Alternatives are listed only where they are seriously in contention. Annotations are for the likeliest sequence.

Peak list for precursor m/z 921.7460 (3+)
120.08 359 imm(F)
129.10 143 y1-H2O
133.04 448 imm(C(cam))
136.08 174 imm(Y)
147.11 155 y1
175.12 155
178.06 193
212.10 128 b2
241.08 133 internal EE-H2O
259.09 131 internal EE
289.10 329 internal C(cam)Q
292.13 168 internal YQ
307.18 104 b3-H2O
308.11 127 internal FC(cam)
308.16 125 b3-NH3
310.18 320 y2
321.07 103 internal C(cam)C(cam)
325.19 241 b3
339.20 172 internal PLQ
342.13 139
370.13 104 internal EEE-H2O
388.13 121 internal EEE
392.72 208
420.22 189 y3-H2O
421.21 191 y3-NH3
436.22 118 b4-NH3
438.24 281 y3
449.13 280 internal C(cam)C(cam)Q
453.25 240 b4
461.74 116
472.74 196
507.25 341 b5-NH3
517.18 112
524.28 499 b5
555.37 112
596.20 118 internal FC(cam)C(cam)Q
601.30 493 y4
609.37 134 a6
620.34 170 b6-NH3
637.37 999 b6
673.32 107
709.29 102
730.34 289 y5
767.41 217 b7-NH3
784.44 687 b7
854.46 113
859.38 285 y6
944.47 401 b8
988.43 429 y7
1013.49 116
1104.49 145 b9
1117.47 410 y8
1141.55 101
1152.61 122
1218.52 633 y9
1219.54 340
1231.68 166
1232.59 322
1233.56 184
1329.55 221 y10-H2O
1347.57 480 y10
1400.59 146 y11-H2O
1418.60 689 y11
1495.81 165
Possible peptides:
  NPLQALFC(cam)C(cam)QIAETEEEEYQYK | confident
Modified residues: carbamidomethylation on C8 and carbamidomethylation on C9 | Molecular formula: C120H179N29O42S2 | Share of listed intensity explained: 80% | Bonds covered: 19 of 21 | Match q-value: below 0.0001 | From protein: Uncharacterized protein (TGME49_217510, S8G8Y2) | Residues: 355-376 | Species: Toxoplasma gondii

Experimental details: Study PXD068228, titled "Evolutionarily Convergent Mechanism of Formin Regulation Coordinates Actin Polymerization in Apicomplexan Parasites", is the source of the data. Sample organism: Toxoplasma gondii ME49. The sample: strain: ME49; extract: in-gel tryptic digest. Proteins were subjected to digestion with trypsin. Run on Orbitrap Eclipse.